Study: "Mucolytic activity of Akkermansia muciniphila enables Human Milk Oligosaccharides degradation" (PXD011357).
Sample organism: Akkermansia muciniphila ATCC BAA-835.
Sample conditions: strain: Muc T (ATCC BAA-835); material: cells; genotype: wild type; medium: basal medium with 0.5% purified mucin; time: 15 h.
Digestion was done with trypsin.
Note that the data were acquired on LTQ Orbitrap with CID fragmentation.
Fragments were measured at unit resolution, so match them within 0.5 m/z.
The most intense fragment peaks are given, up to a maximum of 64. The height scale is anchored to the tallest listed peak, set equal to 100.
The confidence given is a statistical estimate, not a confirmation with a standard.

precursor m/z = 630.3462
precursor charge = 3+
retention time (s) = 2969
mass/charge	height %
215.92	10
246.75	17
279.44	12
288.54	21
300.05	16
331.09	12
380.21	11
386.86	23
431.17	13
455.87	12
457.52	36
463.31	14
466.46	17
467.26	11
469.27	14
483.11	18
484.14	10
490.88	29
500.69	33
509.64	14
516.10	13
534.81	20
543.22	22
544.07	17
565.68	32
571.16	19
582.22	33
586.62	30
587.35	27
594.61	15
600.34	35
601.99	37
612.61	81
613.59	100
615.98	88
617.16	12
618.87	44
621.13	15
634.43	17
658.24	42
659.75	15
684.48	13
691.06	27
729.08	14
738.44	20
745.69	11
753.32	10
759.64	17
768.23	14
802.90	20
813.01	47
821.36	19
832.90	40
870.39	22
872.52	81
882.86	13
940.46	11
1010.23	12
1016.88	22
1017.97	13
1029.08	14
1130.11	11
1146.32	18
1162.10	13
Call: MDMISPSIAALTPSLTLK (fairly confident)
Modifications: none; Cleavages seen: 5 of 17; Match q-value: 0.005; Source protein: Aminotransferase (Amuc_1589, B2ULM2); Protein's organism: Akkermansia muciniphila; Precursor neutral mass: 1888.017 Da
Fragment annotation: b12++ (615.98), y8 (872.52), y6 (658.24), b11++ (565.68), b4 (490.88), y5-H2O (543.22), b2 (246.75), y7++ (380.21)